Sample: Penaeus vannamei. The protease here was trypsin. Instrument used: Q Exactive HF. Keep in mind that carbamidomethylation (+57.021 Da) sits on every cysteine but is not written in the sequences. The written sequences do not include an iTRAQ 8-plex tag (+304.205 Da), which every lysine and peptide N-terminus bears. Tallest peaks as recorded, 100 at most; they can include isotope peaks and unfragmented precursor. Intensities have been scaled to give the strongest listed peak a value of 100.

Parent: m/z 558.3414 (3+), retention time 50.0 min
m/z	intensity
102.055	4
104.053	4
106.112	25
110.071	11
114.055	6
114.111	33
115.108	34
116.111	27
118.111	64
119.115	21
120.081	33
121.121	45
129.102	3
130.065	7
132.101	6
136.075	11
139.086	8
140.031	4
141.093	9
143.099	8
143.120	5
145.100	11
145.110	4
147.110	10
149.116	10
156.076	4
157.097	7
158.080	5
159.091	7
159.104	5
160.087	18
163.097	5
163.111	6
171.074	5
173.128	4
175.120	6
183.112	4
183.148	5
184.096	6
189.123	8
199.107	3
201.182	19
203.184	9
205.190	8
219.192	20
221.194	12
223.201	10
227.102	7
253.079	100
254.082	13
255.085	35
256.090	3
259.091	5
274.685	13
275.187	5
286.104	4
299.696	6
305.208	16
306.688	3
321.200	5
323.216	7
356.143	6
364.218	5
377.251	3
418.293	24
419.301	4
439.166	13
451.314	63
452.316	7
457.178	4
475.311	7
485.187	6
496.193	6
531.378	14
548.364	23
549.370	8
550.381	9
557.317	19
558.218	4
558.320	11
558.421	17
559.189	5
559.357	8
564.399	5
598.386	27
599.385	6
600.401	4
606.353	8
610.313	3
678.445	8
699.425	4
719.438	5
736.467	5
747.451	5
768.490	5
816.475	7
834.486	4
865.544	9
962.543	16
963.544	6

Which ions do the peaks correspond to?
[(451.31, "y1+"), (598.39, "y2+"), (299.70, "y2++"), (768.49, "y4+"), (418.29, "b1+"), (531.38, "b2+"), (747.45, "b4+"), (834.49, "b5+"), (962.54, "b7+"), (600.40, "b3-H2O+"), (816.48, "b5-H2O+"), (102.06, "E immonium"), (114.11, "reporter ion"), (115.11, "reporter ion"), (116.11, "reporter ion"), (118.11, "reporter ion"), (119.12, "reporter ion"), (121.12, "reporter ion"), (419.30, "b1+ iso1"), (452.32, "y1+ iso1"), (599.39, "y2+ iso1"), (963.54, "b7+ iso1")]

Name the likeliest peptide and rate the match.
LISESAGLFK (confidence 99%)

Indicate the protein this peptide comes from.
3-dehydrosphinganine reductase (C7M84_003948, A0A3R7QTC3), residues 208 to 217.

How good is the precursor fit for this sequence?
That is an error of +0.2 ppm, since the calculated m/z is 558.3413.